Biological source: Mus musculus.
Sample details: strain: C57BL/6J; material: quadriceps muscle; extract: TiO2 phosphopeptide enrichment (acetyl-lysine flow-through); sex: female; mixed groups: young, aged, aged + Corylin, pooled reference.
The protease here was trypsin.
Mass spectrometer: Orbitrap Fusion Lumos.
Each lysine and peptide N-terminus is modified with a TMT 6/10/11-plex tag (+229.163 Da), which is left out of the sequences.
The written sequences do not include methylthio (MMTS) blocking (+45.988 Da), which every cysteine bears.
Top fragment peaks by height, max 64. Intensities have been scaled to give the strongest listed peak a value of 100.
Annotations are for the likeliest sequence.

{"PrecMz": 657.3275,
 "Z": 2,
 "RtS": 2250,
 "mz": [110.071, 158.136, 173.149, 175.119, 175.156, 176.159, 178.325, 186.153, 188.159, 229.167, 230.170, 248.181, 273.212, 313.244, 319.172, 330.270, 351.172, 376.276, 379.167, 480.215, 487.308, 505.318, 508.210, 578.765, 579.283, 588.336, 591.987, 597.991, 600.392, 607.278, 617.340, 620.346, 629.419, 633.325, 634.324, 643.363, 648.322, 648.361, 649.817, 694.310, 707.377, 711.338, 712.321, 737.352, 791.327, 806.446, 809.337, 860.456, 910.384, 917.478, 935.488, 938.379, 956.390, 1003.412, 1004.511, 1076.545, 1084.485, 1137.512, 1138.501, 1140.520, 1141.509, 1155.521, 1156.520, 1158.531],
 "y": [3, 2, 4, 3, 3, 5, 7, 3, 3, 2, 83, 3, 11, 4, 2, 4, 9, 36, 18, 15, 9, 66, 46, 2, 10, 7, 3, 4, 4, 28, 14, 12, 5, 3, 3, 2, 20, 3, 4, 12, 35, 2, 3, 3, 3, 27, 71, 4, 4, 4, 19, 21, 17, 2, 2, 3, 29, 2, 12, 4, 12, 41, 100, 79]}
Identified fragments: 376.276 is y1 | 505.318 is y2 | 620.346 is y3 | 707.377 is y4 | 806.446 is y5 | 935.488 is y6 | 379.167 is b1 | 508.210 is b2 | 607.278 is b3 | 694.310 is b4 | 809.337 is b5 | 938.379 is b6 | 487.308 is y2-H2O | 917.478 is y6-H2O | 791.327 is b5-H2O | 351.172 is a1 | 480.215 is a2 | 579.283 is a3 | 910.384 is a6 | 648.322 is precursor-H2O(2+) | 230.170 is whole tag
Suggested sequence: CEVSDEK
Confidence: 99%
Modifications: only the fixed ones
Elemental formula: C48[13C]8H94N10[15N]2O19S2
Mass error: -0.3 ppm
Matched intensity: 56%
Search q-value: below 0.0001
From protein: Myosin-binding protein C, fast-type (Mybpc2, Q5XKE0)
Location: 455-461
Species: Mus musculus
Order not fixed by the main ion series: none